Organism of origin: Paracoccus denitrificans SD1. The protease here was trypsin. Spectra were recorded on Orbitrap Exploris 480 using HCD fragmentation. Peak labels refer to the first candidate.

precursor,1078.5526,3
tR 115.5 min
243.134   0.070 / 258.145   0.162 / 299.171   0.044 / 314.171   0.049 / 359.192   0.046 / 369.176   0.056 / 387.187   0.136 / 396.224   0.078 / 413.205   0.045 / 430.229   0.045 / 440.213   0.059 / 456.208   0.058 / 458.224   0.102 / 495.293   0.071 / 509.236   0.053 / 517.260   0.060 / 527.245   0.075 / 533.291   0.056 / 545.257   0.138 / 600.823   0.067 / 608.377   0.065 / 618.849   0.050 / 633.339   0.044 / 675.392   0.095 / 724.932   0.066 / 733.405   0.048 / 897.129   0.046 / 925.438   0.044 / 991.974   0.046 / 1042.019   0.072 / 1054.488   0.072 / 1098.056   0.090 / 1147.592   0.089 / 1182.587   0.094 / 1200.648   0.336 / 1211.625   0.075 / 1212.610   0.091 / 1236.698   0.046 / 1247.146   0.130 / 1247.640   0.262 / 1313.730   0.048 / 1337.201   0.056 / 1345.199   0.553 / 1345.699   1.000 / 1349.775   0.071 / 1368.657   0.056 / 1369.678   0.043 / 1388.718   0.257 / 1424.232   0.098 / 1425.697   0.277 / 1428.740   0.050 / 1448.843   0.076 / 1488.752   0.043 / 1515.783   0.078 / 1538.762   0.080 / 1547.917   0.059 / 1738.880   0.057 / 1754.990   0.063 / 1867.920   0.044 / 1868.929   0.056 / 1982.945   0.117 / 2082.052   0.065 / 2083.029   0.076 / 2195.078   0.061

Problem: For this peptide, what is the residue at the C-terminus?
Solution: The residue is arginine (R).

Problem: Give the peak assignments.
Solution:
  1345.699 y23^2 iso1
  1345.199 y23^2
  1425.697 y11
  1247.640 y21^2 iso1
  1388.718 y24^2
  258.145 b3
  545.257 b6
  387.187 b4
  1247.146 y21^2
  1982.945 y16
  458.224 b5
  1424.232 y25^2
  1182.587 y9
  1098.056 y18^2
  1147.592 y19^2
  1538.762 y12
  396.224 internal PVAQ
  1211.625 y20^2
  527.245 b6-18
  1054.488 y8
  495.293 internal PVAQV
  243.134 internal LE
  608.377 internal PVAQVL
  2195.078 y18
  517.260 a6
  440.213 b5-18
  1738.880 y14
  369.176 b4-18
  1868.929 y15 iso1
  1368.657 y10
  314.171 internal LEA
  359.192 a4
  991.974 y16^2
  430.229 a5
  633.339 y5
  1867.920 y15
  299.171 internal VAQ
  925.438 y7
  1488.752 y26^2

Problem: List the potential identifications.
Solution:
1. SGLEASPVAQVLVDESLLGWKEYEMEVVR [0.99]
Looks chimeric with: GGTLVVVRPEVELVVTASDIPEQITVDLTGK (3+), giving y5 533.291, y7 733.405, y11 1200.648, b12 1236.698, y12 1313.730, b13 1349.775, b14 1448.843, y14 1515.783, b15 1547.917